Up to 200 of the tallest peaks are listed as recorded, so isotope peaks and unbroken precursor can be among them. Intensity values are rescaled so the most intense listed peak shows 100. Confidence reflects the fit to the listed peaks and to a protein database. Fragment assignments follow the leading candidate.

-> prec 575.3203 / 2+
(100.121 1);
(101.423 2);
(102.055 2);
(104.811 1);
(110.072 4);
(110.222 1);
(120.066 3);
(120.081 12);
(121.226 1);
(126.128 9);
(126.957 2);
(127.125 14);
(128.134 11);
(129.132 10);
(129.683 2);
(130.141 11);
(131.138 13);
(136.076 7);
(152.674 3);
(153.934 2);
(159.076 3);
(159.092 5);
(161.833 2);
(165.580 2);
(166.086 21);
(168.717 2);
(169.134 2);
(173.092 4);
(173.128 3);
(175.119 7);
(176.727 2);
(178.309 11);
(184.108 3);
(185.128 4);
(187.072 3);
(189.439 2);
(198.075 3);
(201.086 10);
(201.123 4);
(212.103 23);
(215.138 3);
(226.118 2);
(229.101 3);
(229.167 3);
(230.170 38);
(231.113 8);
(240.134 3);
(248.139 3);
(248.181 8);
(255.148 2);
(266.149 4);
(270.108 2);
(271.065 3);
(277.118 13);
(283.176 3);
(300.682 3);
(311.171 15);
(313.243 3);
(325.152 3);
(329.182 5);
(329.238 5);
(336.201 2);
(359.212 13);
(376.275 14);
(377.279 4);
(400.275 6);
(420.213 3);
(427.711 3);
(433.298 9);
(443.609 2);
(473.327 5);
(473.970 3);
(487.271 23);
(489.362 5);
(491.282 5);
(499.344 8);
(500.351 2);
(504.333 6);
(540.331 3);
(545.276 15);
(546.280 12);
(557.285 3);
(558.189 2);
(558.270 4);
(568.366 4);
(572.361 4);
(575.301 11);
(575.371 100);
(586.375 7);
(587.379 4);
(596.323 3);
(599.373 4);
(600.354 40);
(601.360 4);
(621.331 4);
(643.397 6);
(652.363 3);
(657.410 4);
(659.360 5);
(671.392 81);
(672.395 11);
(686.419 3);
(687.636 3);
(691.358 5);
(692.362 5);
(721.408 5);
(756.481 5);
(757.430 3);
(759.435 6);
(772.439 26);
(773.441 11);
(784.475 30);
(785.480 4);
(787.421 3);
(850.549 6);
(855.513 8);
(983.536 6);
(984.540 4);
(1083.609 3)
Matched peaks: 166.086 = y1 +F, 359.212 = b1 +(+229.16)-E, 487.271 = b2 +Q, 600.354 = b3 +L, 671.392 = b4 +A, 784.475 = b5 +I, 855.513 = b6 +A, 277.118 = y2-H2O, 572.361 = a3, 643.397 = a4, 756.481 = a5, 102.055 = immonium E, 120.081 = immonium F, 230.170 = intact tag, 126.128 = reporter ion, 127.125 = reporter ion, 128.134 = reporter ion, 129.132 = reporter ion, 130.141 = reporter ion, 131.138 = reporter ion, 601.360 = b3+i, 672.395 = b4+i, 785.480 = b5+i
Call: (+229.16)-EQLAIAEF, probability 0.99
Formula: C50[13C]4H85N10[15N]O16; Theoretical neutral mass: 1148.6280 Da; Bond coverage: 7 of 7; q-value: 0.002; From protein: T-complex protein 1 subunit alpha (Tcp1, P11983); Specificity: one end was not made by the enzyme; Residues whose order the peaks leave open: none

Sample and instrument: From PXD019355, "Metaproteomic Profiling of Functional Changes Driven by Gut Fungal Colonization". The analysed material came from Mus musculus. Sample details: material: jejunal tissue. enzyme=trypsin. MS instrument: Orbitrap Fusion Lumos | fragmentation: HCD.